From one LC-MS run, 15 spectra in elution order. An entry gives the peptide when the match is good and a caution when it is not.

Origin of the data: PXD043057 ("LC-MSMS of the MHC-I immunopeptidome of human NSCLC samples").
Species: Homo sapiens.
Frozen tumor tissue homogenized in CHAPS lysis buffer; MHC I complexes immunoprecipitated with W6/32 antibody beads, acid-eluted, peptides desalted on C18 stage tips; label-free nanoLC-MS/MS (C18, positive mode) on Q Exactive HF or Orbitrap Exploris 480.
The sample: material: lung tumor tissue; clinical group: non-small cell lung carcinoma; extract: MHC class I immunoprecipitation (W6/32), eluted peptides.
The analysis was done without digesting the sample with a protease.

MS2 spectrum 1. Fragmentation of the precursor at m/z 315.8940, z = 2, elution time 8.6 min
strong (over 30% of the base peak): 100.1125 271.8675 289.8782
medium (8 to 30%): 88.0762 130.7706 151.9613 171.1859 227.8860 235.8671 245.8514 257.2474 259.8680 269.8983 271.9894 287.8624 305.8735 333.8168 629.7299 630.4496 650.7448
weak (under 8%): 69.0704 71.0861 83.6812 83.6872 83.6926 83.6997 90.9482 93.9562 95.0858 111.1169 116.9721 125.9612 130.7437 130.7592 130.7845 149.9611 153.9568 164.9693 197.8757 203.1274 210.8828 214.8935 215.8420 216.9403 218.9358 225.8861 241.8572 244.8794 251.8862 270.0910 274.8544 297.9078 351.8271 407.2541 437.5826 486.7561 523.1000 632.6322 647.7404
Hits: not identified

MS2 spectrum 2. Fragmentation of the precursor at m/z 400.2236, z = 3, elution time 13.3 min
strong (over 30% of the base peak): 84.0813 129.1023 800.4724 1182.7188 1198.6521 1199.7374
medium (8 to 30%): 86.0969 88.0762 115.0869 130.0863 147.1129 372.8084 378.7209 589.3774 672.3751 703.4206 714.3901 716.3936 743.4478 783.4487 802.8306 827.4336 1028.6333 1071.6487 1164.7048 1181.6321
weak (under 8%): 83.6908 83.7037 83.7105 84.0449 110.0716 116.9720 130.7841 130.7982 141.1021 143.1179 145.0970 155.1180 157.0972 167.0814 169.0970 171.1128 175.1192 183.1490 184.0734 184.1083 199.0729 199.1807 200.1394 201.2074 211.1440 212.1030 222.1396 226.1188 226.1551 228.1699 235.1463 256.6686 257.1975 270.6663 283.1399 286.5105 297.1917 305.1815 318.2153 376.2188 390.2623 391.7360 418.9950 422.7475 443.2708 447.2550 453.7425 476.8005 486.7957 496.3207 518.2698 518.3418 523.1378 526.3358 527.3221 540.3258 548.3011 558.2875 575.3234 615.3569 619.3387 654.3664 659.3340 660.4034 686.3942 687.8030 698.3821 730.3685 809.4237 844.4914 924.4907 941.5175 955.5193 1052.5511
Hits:
* RSKPATGEPQK [0.90]
Mods: none | Protein's organism: Homo sapiens
Annotated peaks: {"y1": 147.1129, "y5": 558.2875, "y6": 659.3340, "y7": 730.3685, "y9": 955.5193, "b4(2+)": 235.1463, "b5": 540.3258, "b5(2+)": 270.6663, "b7": 698.3821, "b8": 827.4336, "b9": 924.4907, "b10": 1052.5511, "y1-H2O": 129.1023, "y1-NH3": 130.0863, "b8-H2O": 809.4237, "b9-H2O(2+)": 453.7425, "b10-NH3(2+)": 518.2698, "precursor": 1198.6521, "immonium E-H2O": 84.0449, "immonium K-NH3": 84.0813}

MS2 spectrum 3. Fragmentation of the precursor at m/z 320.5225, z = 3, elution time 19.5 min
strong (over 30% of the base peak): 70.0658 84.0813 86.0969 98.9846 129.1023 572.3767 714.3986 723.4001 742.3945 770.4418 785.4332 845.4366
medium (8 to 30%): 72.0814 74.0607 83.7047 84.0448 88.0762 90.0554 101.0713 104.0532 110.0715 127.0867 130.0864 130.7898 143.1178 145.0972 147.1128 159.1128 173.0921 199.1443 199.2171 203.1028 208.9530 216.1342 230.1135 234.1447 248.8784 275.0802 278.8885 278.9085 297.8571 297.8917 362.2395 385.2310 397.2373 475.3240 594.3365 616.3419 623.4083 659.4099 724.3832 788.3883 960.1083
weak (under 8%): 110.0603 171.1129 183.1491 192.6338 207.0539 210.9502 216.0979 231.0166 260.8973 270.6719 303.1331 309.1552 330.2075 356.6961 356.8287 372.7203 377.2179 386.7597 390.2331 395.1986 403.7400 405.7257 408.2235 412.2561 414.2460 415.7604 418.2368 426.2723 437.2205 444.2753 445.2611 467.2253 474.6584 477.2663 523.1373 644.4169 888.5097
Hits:
* ATQSPISKK [0.95]
Mods: none | Protein's organism: Homo sapiens
Annotated peaks: {"y1": 147.1128, "y1(2+)": 74.0607, "y3": 362.2395, "y4": 475.3240, "y5": 572.3767, "y6": 659.4099, "y6(2+)": 330.2075, "y8": 888.5097, "b2": 173.0921, "y1-H2O": 129.1023, "y1-NH3": 130.0864, "y7-NH3": 770.4418, "y7-H2O(2+)": 385.2310, "b5-H2O": 467.2253, "a2": 145.0972, "internal-PISK": 426.2723, "immonium P": 70.0658, "immonium Q-NH3": 84.0448, "immonium K-NH3": 84.0813, "immonium L/I": 86.0969, "immonium Q": 101.0713}

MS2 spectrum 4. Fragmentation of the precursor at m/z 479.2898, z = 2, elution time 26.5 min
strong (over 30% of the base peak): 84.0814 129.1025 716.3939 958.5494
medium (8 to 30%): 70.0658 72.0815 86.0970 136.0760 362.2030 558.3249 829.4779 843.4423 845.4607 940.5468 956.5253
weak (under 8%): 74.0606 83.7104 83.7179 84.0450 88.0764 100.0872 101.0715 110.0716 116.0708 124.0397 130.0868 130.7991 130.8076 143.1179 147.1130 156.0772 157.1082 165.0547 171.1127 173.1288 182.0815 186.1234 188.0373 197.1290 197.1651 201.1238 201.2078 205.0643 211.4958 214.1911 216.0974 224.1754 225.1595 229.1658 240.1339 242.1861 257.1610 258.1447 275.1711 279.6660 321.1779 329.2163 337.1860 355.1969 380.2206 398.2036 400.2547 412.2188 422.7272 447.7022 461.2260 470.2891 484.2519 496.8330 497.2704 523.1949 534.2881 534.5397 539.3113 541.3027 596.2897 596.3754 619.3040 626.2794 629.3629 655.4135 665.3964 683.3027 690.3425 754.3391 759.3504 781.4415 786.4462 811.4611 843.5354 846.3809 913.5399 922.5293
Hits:
* KLSAPVSQK [0.99]
Mods: none | Protein's organism: Homo sapiens
Annotated peaks: {"y1": 147.1130, "y2": 275.1711, "y3": 362.2030, "y5": 558.3249, "y5(2+)": 279.6660, "y6": 629.3629, "y7": 716.3939, "y8": 829.4779, "b2": 242.1861, "b3": 329.2163, "b4": 400.2547, "b6": 596.3754, "b8": 811.4611, "y1-H2O": 129.1025, "y1-NH3": 130.0868, "y2-H2O": 257.1610, "y2-NH3": 258.1447, "y5-NH3": 541.3027, "b2-H2O": 224.1754, "b2-NH3": 225.1595, "b7-H2O": 665.3964, "a2": 214.1911, "precursor-H2O(2+)": 470.2891, "internal-SAPV": 355.1969, "internal-PVSQ": 412.2188, "immonium P": 70.0658, "immonium V": 72.0815, "immonium Q-NH3": 84.0450, "immonium K-NH3": 84.0814, "immonium L/I": 86.0970, "immonium Q": 101.0715}

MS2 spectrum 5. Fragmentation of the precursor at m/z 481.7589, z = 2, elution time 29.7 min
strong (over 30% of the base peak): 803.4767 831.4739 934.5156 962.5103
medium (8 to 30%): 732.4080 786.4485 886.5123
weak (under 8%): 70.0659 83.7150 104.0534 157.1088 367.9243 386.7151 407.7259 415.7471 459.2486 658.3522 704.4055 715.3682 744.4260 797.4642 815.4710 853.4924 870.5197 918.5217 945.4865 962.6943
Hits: no reliable match

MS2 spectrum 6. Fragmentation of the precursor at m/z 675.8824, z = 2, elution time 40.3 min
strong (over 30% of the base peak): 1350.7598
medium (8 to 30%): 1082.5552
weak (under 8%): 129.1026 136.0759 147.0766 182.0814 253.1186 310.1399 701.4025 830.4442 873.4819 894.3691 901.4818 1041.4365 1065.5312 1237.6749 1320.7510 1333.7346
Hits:
* SPRNLQPQRAAL [0.55]
* LKFNPTELIIY [0.10]
Annotated peaks, taking the likeliest candidate: {"precursor": 1350.7598}

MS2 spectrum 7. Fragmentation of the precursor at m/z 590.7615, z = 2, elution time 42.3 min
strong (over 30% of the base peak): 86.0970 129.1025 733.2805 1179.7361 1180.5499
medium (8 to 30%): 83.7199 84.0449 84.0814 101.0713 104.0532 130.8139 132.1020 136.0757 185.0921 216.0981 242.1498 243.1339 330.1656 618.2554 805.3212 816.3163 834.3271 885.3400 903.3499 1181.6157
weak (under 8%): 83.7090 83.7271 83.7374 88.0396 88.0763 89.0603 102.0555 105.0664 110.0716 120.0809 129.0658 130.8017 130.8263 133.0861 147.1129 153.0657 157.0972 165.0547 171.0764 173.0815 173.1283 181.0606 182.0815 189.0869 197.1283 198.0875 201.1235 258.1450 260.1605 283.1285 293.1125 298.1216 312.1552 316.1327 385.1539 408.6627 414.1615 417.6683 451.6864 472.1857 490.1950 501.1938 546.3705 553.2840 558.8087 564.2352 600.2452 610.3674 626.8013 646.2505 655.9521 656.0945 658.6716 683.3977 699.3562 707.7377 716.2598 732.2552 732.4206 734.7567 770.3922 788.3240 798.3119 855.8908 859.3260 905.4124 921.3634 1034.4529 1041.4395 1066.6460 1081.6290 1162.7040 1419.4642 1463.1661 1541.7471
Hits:
* SPMSSQDTSQL [0.99]
Mods: none | Protein's organism: Homo sapiens
Annotated peaks: {"y1": 132.1020, "y2": 260.1605, "b2": 185.0921, "b3": 316.1327, "b5": 490.1950, "b6": 618.2554, "b7": 733.2805, "b8": 834.3271, "b9": 921.3634, "y2-H2O": 242.1498, "y2-NH3": 243.1339, "y3-NH3": 330.1656, "b3-H2O": 298.1216, "b4-H2O": 385.1539, "b5-H2O": 472.1857, "b6-H2O": 600.2452, "b7-NH3": 716.2598, "b8-H2O": 816.3163, "b9-H2O": 903.3499, "a2": 157.0972, "internal-PMSSQD": 646.2505, "immonium Q-NH3": 84.0449, "immonium L/I": 86.0970, "immonium D": 88.0396, "immonium Q": 101.0713, "immonium M": 104.0532}

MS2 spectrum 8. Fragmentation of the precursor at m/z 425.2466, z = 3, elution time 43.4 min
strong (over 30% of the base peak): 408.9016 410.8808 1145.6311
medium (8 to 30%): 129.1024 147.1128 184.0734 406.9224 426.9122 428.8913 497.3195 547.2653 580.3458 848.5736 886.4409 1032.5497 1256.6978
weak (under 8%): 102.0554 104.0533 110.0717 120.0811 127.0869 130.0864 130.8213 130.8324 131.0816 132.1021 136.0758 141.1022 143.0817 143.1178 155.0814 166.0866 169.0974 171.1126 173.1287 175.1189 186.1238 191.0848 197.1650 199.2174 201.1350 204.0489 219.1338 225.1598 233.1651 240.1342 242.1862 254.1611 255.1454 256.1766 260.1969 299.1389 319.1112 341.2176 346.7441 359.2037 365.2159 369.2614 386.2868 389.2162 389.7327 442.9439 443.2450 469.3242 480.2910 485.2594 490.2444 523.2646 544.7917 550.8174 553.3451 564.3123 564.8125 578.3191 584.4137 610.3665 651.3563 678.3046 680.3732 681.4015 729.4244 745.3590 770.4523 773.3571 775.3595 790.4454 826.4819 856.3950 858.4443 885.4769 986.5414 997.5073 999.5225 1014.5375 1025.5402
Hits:
* KLFDRPQELK [0.99]
Mods: none | Protein's organism: Homo sapiens
Annotated peaks: {"y1": 147.1128, "y2": 260.1969, "y6": 770.4523, "y8": 1032.5497, "y9": 1145.6311, "b2": 242.1862, "b8": 1014.5375, "b9(2+)": 564.3123, "y1-H2O": 129.1024, "y1-NH3": 130.0864, "b2-NH3": 225.1598, "b3-H2O(2+)": 186.1238, "b8-NH3": 997.5073, "a8": 986.5414, "immonium E": 102.0554, "immonium F": 120.0811}

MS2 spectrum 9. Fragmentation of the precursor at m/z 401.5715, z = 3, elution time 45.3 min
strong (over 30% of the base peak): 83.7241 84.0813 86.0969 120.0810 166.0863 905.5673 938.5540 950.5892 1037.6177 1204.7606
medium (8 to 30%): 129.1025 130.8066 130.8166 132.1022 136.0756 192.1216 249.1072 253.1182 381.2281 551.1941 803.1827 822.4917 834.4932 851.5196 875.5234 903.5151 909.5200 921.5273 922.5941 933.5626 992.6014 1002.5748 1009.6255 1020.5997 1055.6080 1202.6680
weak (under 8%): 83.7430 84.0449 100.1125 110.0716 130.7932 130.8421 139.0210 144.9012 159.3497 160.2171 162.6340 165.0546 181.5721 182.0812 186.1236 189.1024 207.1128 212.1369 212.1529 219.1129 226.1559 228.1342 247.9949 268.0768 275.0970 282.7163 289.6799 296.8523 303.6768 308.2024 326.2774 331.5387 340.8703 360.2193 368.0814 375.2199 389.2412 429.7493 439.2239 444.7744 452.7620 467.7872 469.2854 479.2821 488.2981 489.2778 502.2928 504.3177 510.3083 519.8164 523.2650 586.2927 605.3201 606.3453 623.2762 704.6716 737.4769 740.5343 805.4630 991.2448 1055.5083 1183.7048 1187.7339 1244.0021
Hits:
* KPRKNLNVSF [0.99]
Mods: none | Protein's organism: Homo sapiens
Annotated peaks: {"y1": 166.0863, "y2": 253.1182, "y8(2+)": 489.2778, "b2": 226.1559, "b6": 737.4769, "b7": 851.5196, "b8": 950.5892, "b9": 1037.6177, "b7-NH3": 834.4932, "b8-NH3": 933.5626, "b9-NH3": 1020.5997, "b9-H2O(2+)": 510.3083, "a8": 922.5941, "a9": 1009.6255, "immonium K-NH3": 84.0813, "immonium L/I": 86.0969, "immonium F": 120.0810}

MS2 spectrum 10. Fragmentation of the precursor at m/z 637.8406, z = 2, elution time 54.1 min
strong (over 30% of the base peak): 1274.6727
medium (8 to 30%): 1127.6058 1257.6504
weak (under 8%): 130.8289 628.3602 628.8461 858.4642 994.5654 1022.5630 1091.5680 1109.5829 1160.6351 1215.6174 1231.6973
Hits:
* RPRLQHSFSF [0.60]
Annotated peaks: {"b8": 1022.5630, "b9": 1109.5829, "b7-NH3": 858.4642, "b9-H2O": 1091.5680, "a8": 994.5654, "precursor-H2O(2+)": 628.8461, "precursor": 1274.6727}

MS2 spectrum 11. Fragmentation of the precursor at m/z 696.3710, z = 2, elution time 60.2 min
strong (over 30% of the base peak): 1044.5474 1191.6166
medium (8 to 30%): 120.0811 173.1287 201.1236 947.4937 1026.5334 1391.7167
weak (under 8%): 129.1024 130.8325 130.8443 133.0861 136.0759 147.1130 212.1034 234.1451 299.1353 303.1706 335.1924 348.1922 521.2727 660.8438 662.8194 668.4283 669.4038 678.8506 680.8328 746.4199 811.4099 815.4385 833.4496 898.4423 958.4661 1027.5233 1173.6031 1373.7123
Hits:
* SLFPNSPKWTSK [0.99]
Mods: none | Protein's organism: Homo sapiens
Annotated peaks: {"y1": 147.1130, "y2": 234.1451, "y3": 335.1924, "y4": 521.2727, "y6": 746.4199, "y7": 833.4496, "y8": 947.4937, "y9": 1044.5474, "y10": 1191.6166, "b2": 201.1236, "b3": 348.1922, "y1-H2O": 129.1024, "y7-H2O": 815.4385, "y9-H2O": 1026.5334, "y9-NH3": 1027.5233, "y10-H2O": 1173.6031, "a2": 173.1287, "internal-PN": 212.1034, "internal-PNS": 299.1353, "immonium F": 120.0811}

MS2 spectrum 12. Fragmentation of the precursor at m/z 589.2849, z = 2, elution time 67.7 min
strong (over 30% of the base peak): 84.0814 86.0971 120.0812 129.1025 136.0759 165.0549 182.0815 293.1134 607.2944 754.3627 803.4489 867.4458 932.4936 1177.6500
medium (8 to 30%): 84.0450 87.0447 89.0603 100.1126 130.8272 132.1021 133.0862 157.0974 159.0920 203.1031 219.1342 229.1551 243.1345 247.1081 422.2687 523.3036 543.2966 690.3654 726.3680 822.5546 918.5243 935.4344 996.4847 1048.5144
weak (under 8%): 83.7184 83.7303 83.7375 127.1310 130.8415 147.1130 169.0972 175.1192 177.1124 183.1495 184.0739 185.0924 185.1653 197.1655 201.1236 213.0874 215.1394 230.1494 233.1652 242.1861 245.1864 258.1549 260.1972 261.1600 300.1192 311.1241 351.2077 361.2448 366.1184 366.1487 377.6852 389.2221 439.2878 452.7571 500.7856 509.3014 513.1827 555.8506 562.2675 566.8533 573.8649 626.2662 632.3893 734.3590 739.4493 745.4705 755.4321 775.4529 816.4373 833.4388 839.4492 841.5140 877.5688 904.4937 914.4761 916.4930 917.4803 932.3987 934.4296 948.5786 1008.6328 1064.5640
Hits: none found

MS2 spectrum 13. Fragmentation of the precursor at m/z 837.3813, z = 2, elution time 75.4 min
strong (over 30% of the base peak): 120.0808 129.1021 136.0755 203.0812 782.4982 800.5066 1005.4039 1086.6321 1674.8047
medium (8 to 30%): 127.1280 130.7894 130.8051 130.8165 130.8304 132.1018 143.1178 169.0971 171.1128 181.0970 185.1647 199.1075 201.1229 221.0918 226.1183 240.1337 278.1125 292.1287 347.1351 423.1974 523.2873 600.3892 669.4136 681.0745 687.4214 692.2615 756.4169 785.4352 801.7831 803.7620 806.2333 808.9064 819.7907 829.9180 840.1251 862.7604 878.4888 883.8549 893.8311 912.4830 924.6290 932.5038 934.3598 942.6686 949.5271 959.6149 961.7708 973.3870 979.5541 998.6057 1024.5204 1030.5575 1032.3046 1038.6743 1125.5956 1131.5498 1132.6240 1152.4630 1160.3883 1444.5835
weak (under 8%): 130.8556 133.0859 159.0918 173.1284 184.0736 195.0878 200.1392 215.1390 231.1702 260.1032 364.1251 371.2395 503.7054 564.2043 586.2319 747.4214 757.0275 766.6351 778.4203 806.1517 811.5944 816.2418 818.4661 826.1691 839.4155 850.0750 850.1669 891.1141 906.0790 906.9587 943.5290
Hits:
* [Gln->pyro-Glu]-QHDEAQQNAFYQVL [0.90]
Mods: cyclisation to pyroglutamate on the N-terminus | Protein's organism: Staphylococcus aureus
Annotated peaks: {"y1": 132.1018, "y2": 231.1702, "b3": 364.1251, "b5": 564.2043, "b6": 692.2615, "b8": 934.3598, "b9": 1005.4039, "b10": 1152.4630, "immonium F": 120.0808, "immonium Y": 136.0755}

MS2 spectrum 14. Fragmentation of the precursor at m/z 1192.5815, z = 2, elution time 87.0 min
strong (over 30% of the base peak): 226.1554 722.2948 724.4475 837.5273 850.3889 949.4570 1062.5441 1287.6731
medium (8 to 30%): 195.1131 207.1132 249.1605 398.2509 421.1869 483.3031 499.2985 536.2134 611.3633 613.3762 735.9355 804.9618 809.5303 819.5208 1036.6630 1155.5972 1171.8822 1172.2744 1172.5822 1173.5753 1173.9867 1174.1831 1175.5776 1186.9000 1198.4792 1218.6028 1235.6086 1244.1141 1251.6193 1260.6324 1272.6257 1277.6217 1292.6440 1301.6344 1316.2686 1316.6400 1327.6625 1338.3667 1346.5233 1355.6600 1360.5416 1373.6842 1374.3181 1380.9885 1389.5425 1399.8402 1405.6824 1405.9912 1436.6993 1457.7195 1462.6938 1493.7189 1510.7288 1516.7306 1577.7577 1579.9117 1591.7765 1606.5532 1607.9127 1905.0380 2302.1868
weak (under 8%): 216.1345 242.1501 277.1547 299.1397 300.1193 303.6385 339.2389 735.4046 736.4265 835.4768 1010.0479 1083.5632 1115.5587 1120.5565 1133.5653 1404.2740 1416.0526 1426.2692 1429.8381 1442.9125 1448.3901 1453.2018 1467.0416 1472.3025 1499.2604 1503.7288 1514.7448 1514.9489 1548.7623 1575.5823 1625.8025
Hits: not identified

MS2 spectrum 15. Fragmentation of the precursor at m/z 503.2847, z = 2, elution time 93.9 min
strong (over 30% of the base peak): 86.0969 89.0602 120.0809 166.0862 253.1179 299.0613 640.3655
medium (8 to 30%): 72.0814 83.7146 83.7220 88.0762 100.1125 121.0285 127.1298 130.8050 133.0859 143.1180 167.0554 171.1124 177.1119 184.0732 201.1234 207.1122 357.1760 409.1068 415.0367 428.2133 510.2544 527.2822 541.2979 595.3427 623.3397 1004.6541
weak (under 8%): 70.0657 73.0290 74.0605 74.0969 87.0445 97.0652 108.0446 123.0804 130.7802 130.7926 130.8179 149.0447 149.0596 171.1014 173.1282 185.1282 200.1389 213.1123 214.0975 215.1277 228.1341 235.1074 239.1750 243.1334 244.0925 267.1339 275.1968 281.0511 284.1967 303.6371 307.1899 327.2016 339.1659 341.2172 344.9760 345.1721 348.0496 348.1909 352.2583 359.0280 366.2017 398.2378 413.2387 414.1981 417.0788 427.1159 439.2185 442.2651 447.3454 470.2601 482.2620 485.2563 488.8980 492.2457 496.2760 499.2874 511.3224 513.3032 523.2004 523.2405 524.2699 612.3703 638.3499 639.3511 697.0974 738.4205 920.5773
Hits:
* VAIENILSF [0.99]
Mods: none | Protein's organism: Homo sapiens
Annotated peaks: {"y1": 166.0862, "y2": 253.1179, "y3": 366.2017, "b2": 171.1124, "b3": 284.1967, "b4": 413.2387, "b5": 527.2822, "b6": 640.3655, "y2-H2O": 235.1074, "y3-H2O": 348.1909, "b5-NH3": 510.2544, "b6-NH3": 623.3397, "a2": 143.1180, "a5": 499.2874, "a6": 612.3703, "internal-LS-CO": 173.1282, "internal-AI": 185.1282, "internal-NI-CO": 200.1389, "internal-LS": 201.1234, "internal-NI": 228.1341, "internal-IE": 243.1334, "internal-EN": 244.0925, "internal-IEN-H2O": 339.1659, "internal-NIL": 341.2172, "internal-IEN": 357.1760, "internal-AIEN": 428.2133, "internal-IENI": 470.2601, "immonium V": 72.0814, "immonium L/I": 86.0969, "immonium F": 120.0809}